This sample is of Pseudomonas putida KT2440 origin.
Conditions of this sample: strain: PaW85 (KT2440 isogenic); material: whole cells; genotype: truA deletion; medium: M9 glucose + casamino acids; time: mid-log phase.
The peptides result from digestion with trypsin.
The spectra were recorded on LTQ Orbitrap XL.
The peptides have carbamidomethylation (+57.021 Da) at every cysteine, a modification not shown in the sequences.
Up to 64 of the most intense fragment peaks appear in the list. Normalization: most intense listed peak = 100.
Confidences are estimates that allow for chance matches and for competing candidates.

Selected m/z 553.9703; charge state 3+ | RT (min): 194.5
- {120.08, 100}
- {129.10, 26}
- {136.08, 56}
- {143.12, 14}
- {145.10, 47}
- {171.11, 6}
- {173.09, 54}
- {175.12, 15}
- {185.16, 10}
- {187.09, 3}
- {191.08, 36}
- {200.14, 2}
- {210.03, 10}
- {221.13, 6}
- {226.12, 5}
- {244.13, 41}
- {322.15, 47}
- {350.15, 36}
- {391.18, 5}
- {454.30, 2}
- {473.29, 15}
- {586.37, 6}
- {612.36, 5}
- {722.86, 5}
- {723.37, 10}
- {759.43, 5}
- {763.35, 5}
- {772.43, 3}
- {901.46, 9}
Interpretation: VRVWAFEDALQAVR
Conf.: good
Modified residues: none; Molecular formula: C76H118N22O20; Mass error: -0.1 ppm; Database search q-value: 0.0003; Protein match: ADP-ribose pyrophosphatase (nudF, Q88DA8); Position in protein: 168-181; Order taken from the database: V1-A5, D8-A9, Q11-V13
Ion assignments:
b2-NH3(2+): 120.08
y1: 175.12
y4: 473.29
y5: 586.37
b5: 612.36
b6: 759.43
y7: 772.43
y8: 901.46